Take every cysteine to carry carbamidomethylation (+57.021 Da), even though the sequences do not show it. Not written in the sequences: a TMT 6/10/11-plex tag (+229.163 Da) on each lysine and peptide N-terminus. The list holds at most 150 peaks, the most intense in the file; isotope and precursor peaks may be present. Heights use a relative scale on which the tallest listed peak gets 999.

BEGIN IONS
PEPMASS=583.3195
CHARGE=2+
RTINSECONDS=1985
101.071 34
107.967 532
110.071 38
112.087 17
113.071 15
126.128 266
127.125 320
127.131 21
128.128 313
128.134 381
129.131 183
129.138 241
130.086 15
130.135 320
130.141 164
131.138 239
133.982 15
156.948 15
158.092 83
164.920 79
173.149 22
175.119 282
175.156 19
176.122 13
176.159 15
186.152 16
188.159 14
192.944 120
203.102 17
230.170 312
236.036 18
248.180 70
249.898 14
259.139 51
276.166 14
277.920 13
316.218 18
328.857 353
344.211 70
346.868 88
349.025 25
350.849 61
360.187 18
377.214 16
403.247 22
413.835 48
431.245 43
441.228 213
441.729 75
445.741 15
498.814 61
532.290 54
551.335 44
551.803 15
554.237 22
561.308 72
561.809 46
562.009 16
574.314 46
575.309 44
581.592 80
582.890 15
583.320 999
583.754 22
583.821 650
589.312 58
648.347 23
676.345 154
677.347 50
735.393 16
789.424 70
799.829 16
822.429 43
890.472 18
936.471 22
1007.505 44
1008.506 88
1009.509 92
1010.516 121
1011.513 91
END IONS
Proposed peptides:
1. NSTGSLTTR - 0.99
Theoretical neutral mass: 1164.6302 Da; Explained intensity: 66%; Protein: ATP-dependent translocase ABCB1 (Abcb1b, P06795); Measured neutral mass: 1164.624 Da; Order taken from the database: none
Fragment assignments:
- immonium R-NH3, 112.087
- reporter, 126.128
- reporter, 127.125
- reporter, 127.131
- reporter, 128.128
- reporter, 128.134
- reporter, 129.131
- reporter, 129.138
- reporter, 130.135
- reporter, 130.141
- reporter, 131.138
- y1-NH3, 158.092
- y1, 175.119
- y1 isotope, 176.122
- whole tag, 230.170
- y2-NH3, 259.139
- y2, 276.166
- a1, 316.218
- b1, 344.211
- y3-NH3, 360.187
- y3, 377.214
- a2, 403.247
- b2, 431.245
- b3, 532.290
- precursor-H2O(2+), 574.314
- precursor(2+), 583.320
- precursor(2+) isotope, 583.821
- b4, 589.312
- a5, 648.347
- b5, 676.345
- b5 isotope, 677.347
- y7, 735.393
- b6, 789.424
- y8, 822.429
- b7, 890.472

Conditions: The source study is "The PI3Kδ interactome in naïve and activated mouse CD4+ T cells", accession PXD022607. Sample origin: Mus musculus. Recorded for this sample: material: CD4+ T cell blasts; extract: streptavidin affinity purification; mixed: p110δ-AviTag vs control pull-down, unstimulated vs TCR-stimulated. Protease: trypsin. Fragmentation: HCD; instrument: Q Exactive Plus.